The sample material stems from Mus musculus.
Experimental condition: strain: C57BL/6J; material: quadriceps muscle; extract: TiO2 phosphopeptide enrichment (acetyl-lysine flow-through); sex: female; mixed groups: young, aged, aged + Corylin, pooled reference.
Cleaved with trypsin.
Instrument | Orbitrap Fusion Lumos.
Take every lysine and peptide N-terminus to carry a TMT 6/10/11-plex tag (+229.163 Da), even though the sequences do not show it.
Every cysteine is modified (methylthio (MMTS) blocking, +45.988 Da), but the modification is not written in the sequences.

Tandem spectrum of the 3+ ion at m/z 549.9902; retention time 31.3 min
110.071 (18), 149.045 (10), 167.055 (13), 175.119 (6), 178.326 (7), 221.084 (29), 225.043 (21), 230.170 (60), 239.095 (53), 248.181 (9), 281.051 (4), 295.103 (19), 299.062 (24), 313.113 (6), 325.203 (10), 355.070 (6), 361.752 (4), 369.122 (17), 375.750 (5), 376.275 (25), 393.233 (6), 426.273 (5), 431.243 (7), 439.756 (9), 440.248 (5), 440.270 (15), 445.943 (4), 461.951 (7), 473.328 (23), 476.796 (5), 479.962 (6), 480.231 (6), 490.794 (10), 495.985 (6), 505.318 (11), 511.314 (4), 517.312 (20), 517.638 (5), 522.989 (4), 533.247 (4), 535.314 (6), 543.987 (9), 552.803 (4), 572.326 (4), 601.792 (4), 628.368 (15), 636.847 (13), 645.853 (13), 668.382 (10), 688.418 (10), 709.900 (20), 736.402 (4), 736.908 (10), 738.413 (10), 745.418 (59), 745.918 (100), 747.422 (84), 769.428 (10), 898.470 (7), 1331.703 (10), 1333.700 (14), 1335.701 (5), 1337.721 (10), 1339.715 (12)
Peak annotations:
376.275  y1
505.318  y2
668.382  y3
769.428  y4
898.470  y5
628.368  y6(2+)
393.233  b1
375.750  b2(2+)
440.270  b3(2+)
490.794  b4(2+)
572.326  b5(2+)
636.847  b6(2+)
543.987  p-H2O(3+)
230.170  intact tag
Interpretation: YKETYEK (prob. 90%)
Monoisotopic mass: 1646.9488 Da | Mass error: -0.0 ppm | Share of listed intensity explained: 21% | Cleavages seen: 6 of 6 | From protein: Nebulin (Neb, A0A571BF58) | Residues: 5219-5225 | Organism: Mus musculus